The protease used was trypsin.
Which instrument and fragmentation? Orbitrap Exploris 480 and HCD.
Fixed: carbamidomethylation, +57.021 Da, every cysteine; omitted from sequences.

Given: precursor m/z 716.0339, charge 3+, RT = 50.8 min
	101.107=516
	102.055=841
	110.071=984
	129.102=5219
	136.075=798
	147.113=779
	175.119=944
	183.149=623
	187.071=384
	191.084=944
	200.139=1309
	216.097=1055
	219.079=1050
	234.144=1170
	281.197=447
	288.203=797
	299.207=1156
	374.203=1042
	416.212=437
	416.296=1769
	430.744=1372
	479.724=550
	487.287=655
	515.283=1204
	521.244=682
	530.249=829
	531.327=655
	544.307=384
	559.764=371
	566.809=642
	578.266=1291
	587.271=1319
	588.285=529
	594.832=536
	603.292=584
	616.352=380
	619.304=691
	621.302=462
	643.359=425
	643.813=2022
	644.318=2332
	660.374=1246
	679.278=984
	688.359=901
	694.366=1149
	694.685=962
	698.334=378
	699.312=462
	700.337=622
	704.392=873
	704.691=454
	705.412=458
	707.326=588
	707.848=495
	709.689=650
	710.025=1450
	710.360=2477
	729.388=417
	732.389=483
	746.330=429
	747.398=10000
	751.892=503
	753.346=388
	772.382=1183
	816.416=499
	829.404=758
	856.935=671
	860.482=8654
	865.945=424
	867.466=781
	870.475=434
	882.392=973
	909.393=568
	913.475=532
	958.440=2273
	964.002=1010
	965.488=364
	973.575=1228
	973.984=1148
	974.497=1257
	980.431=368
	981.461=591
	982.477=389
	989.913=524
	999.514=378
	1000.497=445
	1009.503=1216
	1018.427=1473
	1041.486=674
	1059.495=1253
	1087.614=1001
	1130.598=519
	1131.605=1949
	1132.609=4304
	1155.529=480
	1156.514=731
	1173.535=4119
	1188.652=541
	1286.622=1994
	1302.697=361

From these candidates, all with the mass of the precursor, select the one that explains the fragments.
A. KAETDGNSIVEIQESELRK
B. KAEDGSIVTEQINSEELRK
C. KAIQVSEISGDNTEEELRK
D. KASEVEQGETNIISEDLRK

D, which is KASEVEQGETNIISEDLRK. b and y ions with a match: 7 for A, 6 for B, 6 for C and 34 for D.

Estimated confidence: firm
What each peak is:
747.398	y6
860.482	y7
129.102	y1-18
1173.535	b11
710.360	parent-17^3
644.318	b6
958.440	b9
643.813	b12^2
1286.622	b12
416.296	y3
710.025	parent-18^3
430.744	y7^2
587.271	b11^2
200.139	b2
578.266	b11-18^2
1059.495	b10
660.374	y5
973.575	y8
1009.503	y18^2
515.283	b5
772.382	b7
973.984	y17^2
216.097	TN internal
374.203	y6^2
1087.614	y9
102.055	immonium E
530.249	b10^2
147.113	y1
829.404	b8
1156.514	b11-17
521.244	b10-18^2
1041.486	b10-18
856.935	y15-18^2
531.327	y4
487.287	y8^2
479.724	b9^2
1188.652	y10
594.832	y10^2
101.107	a1
751.892	y13^2
816.416	y14^2
1155.529	b11-18
1000.497	b18^2
416.212	b4
865.945	y15^2
729.388	y6-18
187.071	GE internal
544.307	y9^2